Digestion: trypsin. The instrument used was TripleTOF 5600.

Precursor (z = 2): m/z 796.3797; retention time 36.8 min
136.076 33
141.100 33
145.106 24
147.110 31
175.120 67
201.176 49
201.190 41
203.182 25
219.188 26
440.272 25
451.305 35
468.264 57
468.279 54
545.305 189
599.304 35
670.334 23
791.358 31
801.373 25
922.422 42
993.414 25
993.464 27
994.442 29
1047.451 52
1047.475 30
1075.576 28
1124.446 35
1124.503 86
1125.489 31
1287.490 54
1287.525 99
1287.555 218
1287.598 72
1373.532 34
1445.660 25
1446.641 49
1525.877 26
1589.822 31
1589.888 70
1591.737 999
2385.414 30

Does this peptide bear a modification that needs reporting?
Yep: an iTRAQ 8-plex tag on the N-terminus.

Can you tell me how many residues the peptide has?
10 amino acid residues.

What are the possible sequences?
(+304.21)-YMAMMDLQER (prob. 0.99)

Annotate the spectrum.
175.120 y1; 545.305 y4; 791.358 y6; 922.422 y7; 993.464 y8; 1124.503 y9; 468.279 b1; 1047.451 b6; 136.076 imm Y

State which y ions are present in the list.
y1, y4, y6, y7, y8 and y9.

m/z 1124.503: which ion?
For m/z 1124.503, the assignment is y9: the last 9 residues (MAMMDLQER), charge 1+.

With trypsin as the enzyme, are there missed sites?
None.

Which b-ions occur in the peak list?
b1 and b6.